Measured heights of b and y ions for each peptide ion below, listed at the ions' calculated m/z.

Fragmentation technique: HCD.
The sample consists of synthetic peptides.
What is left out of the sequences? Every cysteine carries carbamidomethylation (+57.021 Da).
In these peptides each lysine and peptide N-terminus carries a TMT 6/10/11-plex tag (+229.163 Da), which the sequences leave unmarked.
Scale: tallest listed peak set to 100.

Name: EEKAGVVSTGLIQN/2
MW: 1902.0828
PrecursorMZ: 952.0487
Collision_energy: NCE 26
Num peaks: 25
261.12 14 y2
359.21 3 b1
374.20 7 y3
487.29 1 y4
488.26 4 b2
586.36 14 b7(2+)
629.87 9 b8(2+)
645.36 4 y6
680.40 13 b9(2+)
708.91 30 b10(2+)
732.39 6 y7
765.45 89 b11(2+)
821.99 100 b12(2+)
831.46 4 y8
845.51 4 b3
886.02 56 b13(2+)
916.55 4 b4
930.53 3 y9
973.57 2 b5
1072.64 8 b6
1171.71 10 b7
1258.74 3 b8
1359.79 2 b9
1529.89 4 b11
1642.98 2 b12

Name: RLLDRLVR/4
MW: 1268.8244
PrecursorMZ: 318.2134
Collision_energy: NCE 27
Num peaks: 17
175.12 50 y1
193.64 27 b1(2+)
194.14 9 y3(2+)
250.18 4 b2(2+)
272.19 97 y4(2+)
274.19 58 y2
295.19 52 b5(3+)
295.53 20 y7(3+)
306.72 14 b3(2+)
329.70 51 y5(2+)
332.89 8 b6(3+)
364.24 100 b4(2+)
365.91 12 b7(3+)
386.25 83 y6(2+)
387.27 47 y3
442.29 4 b5(2+)
442.79 46 y7(2+)

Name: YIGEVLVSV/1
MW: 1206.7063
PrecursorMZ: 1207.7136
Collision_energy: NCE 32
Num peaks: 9
205.12 2 y2
393.23 48 b1
506.32 32 b2
563.34 15 b3
692.38 100 b4
791.45 95 b5
904.53 97 b6
1003.60 43 b7
1090.63 11 b8

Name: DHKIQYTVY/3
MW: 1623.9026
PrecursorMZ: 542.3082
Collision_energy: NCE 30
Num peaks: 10
182.08 78 y1
241.63 6 b2(2+)
281.15 31 y2
345.20 9 b1
420.26 56 b3(2+)
476.80 94 b4(2+)
540.83 100 b5(2+)
622.36 47 b6(2+)
672.89 75 b7(2+)
722.42 25 b8(2+)

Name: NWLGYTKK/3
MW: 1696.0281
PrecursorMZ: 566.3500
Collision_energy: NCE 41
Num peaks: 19
344.21 100 b1
367.27 8 y2(2+)
376.28 54 y1
417.79 5 y3(2+)
499.33 11 y4(2+)
527.84 61 y5(2+)
530.29 84 b2
584.38 47 y6(2+)
643.38 47 b3
661.39 9 b7(2+)
677.42 48 y7(2+)
700.40 37 b4
733.53 16 y2
834.58 21 y3
863.46 26 b5
964.51 14 b6
997.64 12 y4
1054.67 58 y5
1167.75 21 y6

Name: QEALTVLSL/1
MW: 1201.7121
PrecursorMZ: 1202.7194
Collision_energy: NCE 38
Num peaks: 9
219.13 1 y2
358.23 43 b1
487.27 90 b2
558.31 100 b3
671.39 66 b4
772.44 60 b5
871.51 14 b6
984.59 6 b7
1071.62 1 b8

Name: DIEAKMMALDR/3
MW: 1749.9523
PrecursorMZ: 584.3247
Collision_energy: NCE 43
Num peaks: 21
175.12 100 y1
290.15 6 y2
345.20 43 b1
403.23 5 y3
458.28 13 b2
474.27 8 y4
508.31 42 b5(2+)
547.31 2 y7(2+)
573.83 32 b6(2+)
582.83 10 y8(2+)
587.32 23 b3
605.31 7 y5
639.35 20 b7(2+)
647.35 4 y9(2+)
658.36 9 b4
674.87 12 b8(2+)
703.89 13 y10(2+)
731.41 2 b9(2+)
736.35 7 y6
788.93 10 b10(2+)
1164.64 1 y8

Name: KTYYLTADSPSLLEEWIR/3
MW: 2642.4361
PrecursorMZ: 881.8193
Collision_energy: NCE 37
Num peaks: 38
175.12 31 y1
288.20 4 y2
294.22 6 b1(2+)
344.74 13 b2(2+)
426.27 56 b3(2+)
474.28 18 y3
507.80 94 b4(2+)
564.35 76 b5(2+)
571.81 7 y9(2+)
587.43 10 b1
603.32 21 y4
614.87 56 b6(2+)
650.39 19 b7(2+)
707.90 100 b8(2+)
732.37 18 y5
751.42 31 b9(2+)
843.46 18 b11(2+)
845.45 24 y6
851.54 12 b3
900.00 6 b12(2+)
956.55 6 b13(2+)
958.54 12 y7
1014.60 16 b4
1021.07 4 b14(2+)
1045.57 24 y8
1085.59 6 b15(2+)
1127.69 12 b5
1142.62 56 y9
1228.73 6 b6
1229.65 50 y10
1235.17 4 b17(2+)
1299.77 6 b7
1344.68 24 y11
1414.80 10 b8
1415.72 24 y12
1516.76 22 y13
1629.85 4 y14
1792.91 3 y15

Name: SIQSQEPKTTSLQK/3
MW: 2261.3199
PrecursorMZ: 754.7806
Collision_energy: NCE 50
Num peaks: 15
317.20 100 b1
376.28 31 y1
430.29 44 b2
504.33 17 y2
558.34 46 b3
645.38 25 b4
678.90 2 b8(2+)
680.93 1 y8(2+)
704.45 9 y4
729.42 1 b9(2+)
773.44 22 b5
805.50 9 y5
902.48 16 b6
906.55 7 y6
999.53 2 b7

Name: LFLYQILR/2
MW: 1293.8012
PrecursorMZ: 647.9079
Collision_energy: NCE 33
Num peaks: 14
175.12 85 y1
288.20 10 y2
343.25 61 b1
401.29 5 y3
490.32 32 b2
529.35 9 y4
603.41 68 b3
692.41 25 y5
766.47 49 b4
805.49 27 y6
894.53 100 b5
952.56 96 y7
1007.61 58 b6
1120.70 26 b7

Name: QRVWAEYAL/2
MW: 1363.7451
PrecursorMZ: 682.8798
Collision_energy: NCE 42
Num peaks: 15
132.10 32 y1
203.14 22 y2
358.23 12 b1
400.24 18 b4(2+)
435.76 24 b5(2+)
500.28 100 b6(2+)
514.33 12 b2
581.81 19 b7(2+)
613.40 5 b3
617.33 5 b8(2+)
799.48 6 b4
870.51 7 b5
999.56 23 b6
1007.53 2 y8
1162.62 3 b7

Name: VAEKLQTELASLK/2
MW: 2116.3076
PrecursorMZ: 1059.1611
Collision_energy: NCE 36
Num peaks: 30
329.24 35 b1
376.28 100 y1
400.28 19 b2
489.36 28 y2
529.32 23 b3
576.39 47 y3
614.89 7 b7(2+)
647.43 26 y4
679.41 21 b8(2+)
735.95 14 b9(2+)
760.51 23 y5
771.47 23 b10(2+)
795.01 21 y10(2+)
814.98 14 b11(2+)
886.58 47 b4
889.56 14 y6
895.05 26 y12(2+)
990.60 26 y7
999.66 30 b5
1118.66 23 y8
1127.72 28 b6
1228.77 9 b7
1231.75 23 y9
1357.81 26 b8
1470.89 16 b9
1541.93 19 b10
1589.00 7 y10
1628.96 14 b11
1742.05 5 b12
1789.08 7 y12